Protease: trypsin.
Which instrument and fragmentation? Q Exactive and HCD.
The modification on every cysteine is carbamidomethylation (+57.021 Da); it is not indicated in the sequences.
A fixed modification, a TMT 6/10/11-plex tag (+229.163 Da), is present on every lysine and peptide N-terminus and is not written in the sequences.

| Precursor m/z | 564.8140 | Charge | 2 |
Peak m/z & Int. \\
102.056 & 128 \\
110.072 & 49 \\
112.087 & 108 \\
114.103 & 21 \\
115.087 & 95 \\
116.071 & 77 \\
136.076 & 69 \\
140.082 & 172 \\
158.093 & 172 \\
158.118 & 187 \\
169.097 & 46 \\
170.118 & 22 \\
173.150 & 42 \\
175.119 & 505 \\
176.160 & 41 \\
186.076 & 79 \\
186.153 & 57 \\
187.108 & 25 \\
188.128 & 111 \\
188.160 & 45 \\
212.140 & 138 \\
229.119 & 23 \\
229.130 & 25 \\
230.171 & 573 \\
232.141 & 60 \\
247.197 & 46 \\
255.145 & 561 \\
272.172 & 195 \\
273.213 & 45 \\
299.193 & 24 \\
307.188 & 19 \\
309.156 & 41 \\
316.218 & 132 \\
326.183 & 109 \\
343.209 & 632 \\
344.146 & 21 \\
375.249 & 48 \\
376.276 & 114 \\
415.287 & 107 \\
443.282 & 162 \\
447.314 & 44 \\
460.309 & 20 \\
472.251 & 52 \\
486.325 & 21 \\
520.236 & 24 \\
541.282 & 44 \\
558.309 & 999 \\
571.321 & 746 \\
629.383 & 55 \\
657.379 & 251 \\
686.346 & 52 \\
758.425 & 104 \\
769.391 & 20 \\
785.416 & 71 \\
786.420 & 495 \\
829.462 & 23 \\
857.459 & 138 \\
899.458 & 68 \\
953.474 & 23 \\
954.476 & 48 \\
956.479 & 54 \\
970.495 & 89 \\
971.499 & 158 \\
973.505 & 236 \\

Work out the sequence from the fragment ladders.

The uncharged mass of the precursor at m/z 564.8140 (2+) is 1127.613 Da.

y series, reading in from the C-terminus, initial value water plus a proton (19.018):
y1 175.119: +156.101 = R
y2 272.172: +97.053 = P
y3 343.209: +71.037 = A
y4 472.251: +129.042 = E
y5 571.321: +99.070 = V
y6 686.346: +115.025 = D
y7 785.416: +99.070 = V
Intact peptide (MH+) less the final y ion: 343.20 = N with the terminal +229.16

Stepping through the b ions from the N-terminus, beginning from a proton (1.007):
b2 443.282: +442.275 = a mass that would fit G + R, or N + V, after taking off the terminal +229.16
b3 558.309: +115.027 = D
b4 657.379: +99.070 = V
b5 786.420: +129.041 = E
b6 857.459: +71.039 = A
Delta mass, final b ion to full peptide (MH+ minus water): 253.15 = a mass that would fit P + R

matched_peptide = NVDVEAPR; calculated_mass = 1127.614 Da.

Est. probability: 0.99
Fragment matches: 102.056 is E immonium | 112.087 is R-NH3 immonium | 158.093 is y1-NH3 | 169.097 is int AP | 175.119 is y1 | 229.119 is int VE | 230.171 is cleaved tag | 255.145 is y2-NH3 | 272.172 is y2 | 316.218 is a1 | 326.183 is y3-NH3 | 343.209 is y3 | 344.146 is int DVE | 415.287 is a2 | 443.282 is b2 | 472.251 is y4 | 541.282 is b3-NH3 | 558.309 is b3 | 571.321 is y5 | 629.383 is a4 | 657.379 is b4 | 686.346 is y6 | 758.425 is a5 | 769.391 is b5-NH3 | 785.416 is y7 | 786.420 is b5 | 829.462 is a6 | 857.459 is b6